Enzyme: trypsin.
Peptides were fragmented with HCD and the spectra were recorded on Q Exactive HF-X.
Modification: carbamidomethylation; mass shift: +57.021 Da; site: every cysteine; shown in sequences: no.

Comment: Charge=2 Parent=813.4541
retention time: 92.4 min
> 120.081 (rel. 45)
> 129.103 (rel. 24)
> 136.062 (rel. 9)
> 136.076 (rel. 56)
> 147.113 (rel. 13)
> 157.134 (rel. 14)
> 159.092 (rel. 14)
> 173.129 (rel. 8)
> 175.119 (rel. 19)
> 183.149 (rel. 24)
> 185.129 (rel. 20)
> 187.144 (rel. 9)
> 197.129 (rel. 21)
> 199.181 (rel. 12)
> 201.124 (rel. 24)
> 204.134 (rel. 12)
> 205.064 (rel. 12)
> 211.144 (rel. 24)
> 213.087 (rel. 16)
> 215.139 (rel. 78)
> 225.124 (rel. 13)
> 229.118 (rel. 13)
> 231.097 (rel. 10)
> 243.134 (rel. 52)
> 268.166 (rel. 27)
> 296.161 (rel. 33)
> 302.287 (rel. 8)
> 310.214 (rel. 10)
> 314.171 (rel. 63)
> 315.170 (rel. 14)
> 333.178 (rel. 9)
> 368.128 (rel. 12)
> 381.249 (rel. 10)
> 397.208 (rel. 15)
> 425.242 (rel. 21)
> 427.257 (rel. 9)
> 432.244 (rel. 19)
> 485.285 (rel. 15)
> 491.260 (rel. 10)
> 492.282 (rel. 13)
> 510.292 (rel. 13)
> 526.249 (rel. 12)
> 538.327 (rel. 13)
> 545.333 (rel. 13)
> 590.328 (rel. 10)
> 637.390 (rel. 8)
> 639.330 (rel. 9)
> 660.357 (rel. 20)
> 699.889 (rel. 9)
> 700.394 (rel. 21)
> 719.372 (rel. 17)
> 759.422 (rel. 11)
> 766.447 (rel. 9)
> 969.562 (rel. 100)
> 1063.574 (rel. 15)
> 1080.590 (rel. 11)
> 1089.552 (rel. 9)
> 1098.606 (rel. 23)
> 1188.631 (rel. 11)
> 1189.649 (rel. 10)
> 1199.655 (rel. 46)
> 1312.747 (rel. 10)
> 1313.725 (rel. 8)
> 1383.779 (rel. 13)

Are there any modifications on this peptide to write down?
No modification to report.

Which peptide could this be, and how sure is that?
* EIALTEPLVDIVEGK, probability 99%

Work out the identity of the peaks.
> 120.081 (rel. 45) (n/a)
> 129.103 (rel. 24) (y1-18)
> 136.062 (rel. 9) (n/a)
> 136.076 (rel. 56) (n/a)
> 147.113 (rel. 13) (y1)
> 157.134 (rel. 14) (int(IA-28))
> 159.092 (rel. 14) (n/a)
> 173.129 (rel. 8) (n/a)
> 175.119 (rel. 19) (n/a)
> 183.149 (rel. 24) (int(PL-28))
> 185.129 (rel. 20) (int(IA))
> 187.144 (rel. 9) (n/a)
> 197.129 (rel. 21) (n/a)
> 199.181 (rel. 12) (n/a)
> 201.124 (rel. 24) (int(DI-28))
> 204.134 (rel. 12) (y2)
> 205.064 (rel. 12) (n/a)
> 211.144 (rel. 24) (int(PL))
> 213.087 (rel. 16) (int(TE-18))
> 215.139 (rel. 78) (a2)
> 225.124 (rel. 13) (b2-18)
> 229.118 (rel. 13) (int(DI))
> 231.097 (rel. 10) (int(TE))
> 243.134 (rel. 52) (b2)
> 268.166 (rel. 27) (n/a)
> 296.161 (rel. 33) (b3-18)
> 302.287 (rel. 8) (n/a)
> 310.214 (rel. 10) (int(PLV))
> 314.171 (rel. 63) (b3)
> 315.170 (rel. 14) (y3-18)
> 333.178 (rel. 9) (y3)
> 368.128 (rel. 12) (n/a)
> 381.249 (rel. 10) (n/a)
> 397.208 (rel. 15) (n/a)
> 425.242 (rel. 21) (int(PLVD))
> 427.257 (rel. 9) (b4)
> 432.244 (rel. 19) (y4)
> 485.285 (rel. 15) (y9^2)
> 491.260 (rel. 10) (n/a)
> 492.282 (rel. 13) (n/a)
> 510.292 (rel. 13) (b5-18)
> 526.249 (rel. 12) (n/a)
> 538.327 (rel. 13) (int(PLVDI))
> 545.333 (rel. 13) (y5)
> 590.328 (rel. 10) (n/a)
> 637.390 (rel. 8) (int(PLVDIV))
> 639.330 (rel. 9) (b6-18)
> 660.357 (rel. 20) (y6)
> 699.889 (rel. 9) (n/a)
> 700.394 (rel. 21) (n/a)
> 719.372 (rel. 17) (n/a)
> 759.422 (rel. 11) (y7)
> 766.447 (rel. 9) (n/a)
> 969.562 (rel. 100) (y9)
> 1063.574 (rel. 15) (b10-18)
> 1080.590 (rel. 11) (y10-18)
> 1089.552 (rel. 9) (n/a)
> 1098.606 (rel. 23) (y10)
> 1188.631 (rel. 11) (n/a)
> 1189.649 (rel. 10) (n/a)
> 1199.655 (rel. 46) (y11)
> 1312.747 (rel. 10) (y12)
> 1313.725 (rel. 8) (n/a)
> 1383.779 (rel. 13) (y13)

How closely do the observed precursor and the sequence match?
Referenced to the computed m/z of 813.4535, the error is +0.8 ppm.